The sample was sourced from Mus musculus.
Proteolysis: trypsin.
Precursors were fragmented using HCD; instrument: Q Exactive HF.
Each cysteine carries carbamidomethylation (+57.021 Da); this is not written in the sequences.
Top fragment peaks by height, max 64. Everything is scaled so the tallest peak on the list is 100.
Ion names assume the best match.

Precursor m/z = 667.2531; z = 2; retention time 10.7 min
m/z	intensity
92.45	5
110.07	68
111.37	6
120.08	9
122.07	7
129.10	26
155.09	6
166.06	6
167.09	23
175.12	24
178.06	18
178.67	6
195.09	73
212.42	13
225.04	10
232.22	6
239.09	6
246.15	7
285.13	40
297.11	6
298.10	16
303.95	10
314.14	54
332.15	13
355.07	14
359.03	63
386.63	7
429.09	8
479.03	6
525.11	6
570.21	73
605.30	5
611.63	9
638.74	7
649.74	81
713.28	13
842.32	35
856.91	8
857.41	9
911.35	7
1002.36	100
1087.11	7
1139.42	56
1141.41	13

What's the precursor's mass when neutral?
In daltons, 1332.492, from (m/z − 1.00728) × 2.

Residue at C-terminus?
R, that is, arginine.

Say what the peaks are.
y_7 (1002.36), b_2 (195.09), y_8(2+) (570.21), imm(H) (110.07), y_8 (1139.42), b_3-H2O (314.14), y_6 (842.32), y_1 (175.12), a_2 (167.09), internal HC (298.10), y_5 (713.28), b_3 (332.15), imm(F) (120.08), y_9(2+) (638.74), y_2 (246.15)

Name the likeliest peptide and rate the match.
GHHCECCFAR
Confidence in the match: confident

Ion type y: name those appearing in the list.
y1, y2, y5, y6, y7, y8 and y9.